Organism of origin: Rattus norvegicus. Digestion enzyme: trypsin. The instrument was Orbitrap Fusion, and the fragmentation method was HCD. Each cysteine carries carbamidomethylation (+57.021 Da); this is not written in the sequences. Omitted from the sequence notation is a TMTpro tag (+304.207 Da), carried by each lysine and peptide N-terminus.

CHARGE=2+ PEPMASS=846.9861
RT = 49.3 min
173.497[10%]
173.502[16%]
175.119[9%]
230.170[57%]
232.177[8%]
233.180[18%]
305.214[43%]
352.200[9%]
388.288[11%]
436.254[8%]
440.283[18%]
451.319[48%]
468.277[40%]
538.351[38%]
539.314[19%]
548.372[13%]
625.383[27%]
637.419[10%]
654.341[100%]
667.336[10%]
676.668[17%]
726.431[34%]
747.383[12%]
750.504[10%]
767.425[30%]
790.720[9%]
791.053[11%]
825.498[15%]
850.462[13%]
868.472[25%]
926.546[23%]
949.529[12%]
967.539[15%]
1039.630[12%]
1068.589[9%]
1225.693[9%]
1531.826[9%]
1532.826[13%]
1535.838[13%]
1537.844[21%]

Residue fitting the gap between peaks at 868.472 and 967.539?
That is a gap of 99.067, so it matches valine (V) (residue mass 99.068).

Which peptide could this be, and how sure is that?
YADITVTSSK, probability 99%

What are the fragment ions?
whole tag (305.214) | a1 (440.283) | y1 (451.319) | b1 (468.277) | y2 (538.351) | b2 (539.314) | y3 (625.383) | b3 (654.341) | y4 (726.431) | b4 (767.425) | y5 (825.498) | b5-H2O (850.462) | b5 (868.472) | y6 (926.546) | b6-H2O (949.529) | b6 (967.539) | y7 (1039.630) | b7 (1068.589) | y9 (1225.693)

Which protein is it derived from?
Microtubule-actin cross-linking factor 1 (Macf1, D3ZHV2), residues 3585 to 3594.